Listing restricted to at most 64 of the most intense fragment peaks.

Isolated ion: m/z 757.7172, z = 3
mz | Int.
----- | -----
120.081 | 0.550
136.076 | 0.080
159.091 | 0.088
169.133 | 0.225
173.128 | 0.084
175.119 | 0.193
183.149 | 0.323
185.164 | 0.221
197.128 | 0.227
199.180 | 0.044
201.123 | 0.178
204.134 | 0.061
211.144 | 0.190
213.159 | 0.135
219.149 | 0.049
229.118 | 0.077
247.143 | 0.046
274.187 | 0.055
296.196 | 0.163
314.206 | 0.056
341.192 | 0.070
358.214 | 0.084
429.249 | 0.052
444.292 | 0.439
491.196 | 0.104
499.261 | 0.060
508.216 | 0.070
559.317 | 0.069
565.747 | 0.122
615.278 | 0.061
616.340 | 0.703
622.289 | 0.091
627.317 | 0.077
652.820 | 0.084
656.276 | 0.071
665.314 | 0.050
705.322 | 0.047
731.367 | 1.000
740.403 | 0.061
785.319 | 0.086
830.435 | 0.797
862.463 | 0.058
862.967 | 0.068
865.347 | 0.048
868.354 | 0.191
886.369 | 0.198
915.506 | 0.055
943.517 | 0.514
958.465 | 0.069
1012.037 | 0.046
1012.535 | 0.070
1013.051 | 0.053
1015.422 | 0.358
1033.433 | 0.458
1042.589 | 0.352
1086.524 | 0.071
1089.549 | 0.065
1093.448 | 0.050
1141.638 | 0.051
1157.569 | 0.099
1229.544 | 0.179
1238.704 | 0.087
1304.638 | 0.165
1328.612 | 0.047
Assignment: M[+31.9898]PTFFETFPVVLVDGDGIVR (prob. 85%)
Calculated monoisotopic mass: 2270.1293 Da
Mass error: +0.2 ppm
Matched intensity: 71%
Bonds covered: 14 of 19
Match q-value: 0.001
Protein match: Photosystem II CP47 reaction center protein (psbB, P56777)
Position in protein: 359-378
Taxon: Arabidopsis thaliana
Fragment matches: 120.081: immonium F | 169.133: internal-PV-CO | 175.119: y1 | 185.164: internal-VL-CO | 197.128: internal-PV | 213.159: internal-VL | 274.187: y2 | 296.196: internal-PVV | 444.292: y4 | 491.196: b4-H2O | 559.317: y5 | 616.340: y6 | 622.289: internal-PTFFE | 656.276: b5 | 731.367: y7 | 785.319: b6 | 830.435: y8 | 868.354: b7-H2O | 886.369: b7 | 943.517: y9 | 1015.422: b8-H2O | 1033.433: b8 | 1042.589: y10 | 1141.638: y11 | 1229.544: b10 | 1238.704: y12 | 1328.612: b11

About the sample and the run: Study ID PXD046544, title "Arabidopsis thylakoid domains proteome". The origin of the sample is Arabidopsis thaliana. Recorded for this sample: strain: Col-0; genotype: wild type; material: thylakoid stroma lamellae fraction. Peptides were generated by digestion with trypsin. Mass spectrometer Q Exactive, fragmentation HCD.